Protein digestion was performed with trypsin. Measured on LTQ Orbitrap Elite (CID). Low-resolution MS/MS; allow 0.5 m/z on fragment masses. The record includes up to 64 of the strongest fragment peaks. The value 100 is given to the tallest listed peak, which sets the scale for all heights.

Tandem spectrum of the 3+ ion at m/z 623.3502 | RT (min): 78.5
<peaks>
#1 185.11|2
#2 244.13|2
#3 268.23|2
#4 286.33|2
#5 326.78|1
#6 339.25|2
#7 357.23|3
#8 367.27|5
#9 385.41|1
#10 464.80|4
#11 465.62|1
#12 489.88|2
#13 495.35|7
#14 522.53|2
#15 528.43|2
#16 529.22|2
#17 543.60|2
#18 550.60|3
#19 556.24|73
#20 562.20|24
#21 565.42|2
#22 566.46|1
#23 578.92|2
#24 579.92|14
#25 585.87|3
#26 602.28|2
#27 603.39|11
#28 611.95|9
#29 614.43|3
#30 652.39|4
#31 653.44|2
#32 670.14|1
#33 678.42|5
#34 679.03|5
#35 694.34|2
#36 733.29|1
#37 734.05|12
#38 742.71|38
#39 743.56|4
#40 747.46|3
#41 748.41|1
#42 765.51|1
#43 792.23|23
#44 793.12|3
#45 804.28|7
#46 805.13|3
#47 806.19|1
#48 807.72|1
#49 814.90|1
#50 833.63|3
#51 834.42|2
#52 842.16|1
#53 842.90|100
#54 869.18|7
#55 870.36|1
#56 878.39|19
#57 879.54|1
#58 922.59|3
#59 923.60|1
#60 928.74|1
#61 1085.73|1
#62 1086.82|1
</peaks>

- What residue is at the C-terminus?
  K, that is, lysine.

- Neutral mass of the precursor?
  1867.029 Da, i.e. (m/z − 1.00728) × 3.

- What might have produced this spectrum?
  1. IATVQQAIDYISAHLPK, 99%

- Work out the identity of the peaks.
  y3+ 357.23
y8++ 464.80
y11++ 614.43
y12++ 678.42
y13++ 742.71
y14++ 792.23
y14+++ 528.43
y15++ 842.90
y15+++ 562.20
y16++ 878.39
y16+++ 585.87
y3-H2O+ 339.25
y15-H2O++ 833.63
y15-H2O+++ 556.24
y16-H2O++ 869.18
y16-H2O+++ 579.92
b4-H2O+ 367.27
b7-H2O+ 694.34
b9-H2O+ 922.59
b9-H2O+ M+1 923.60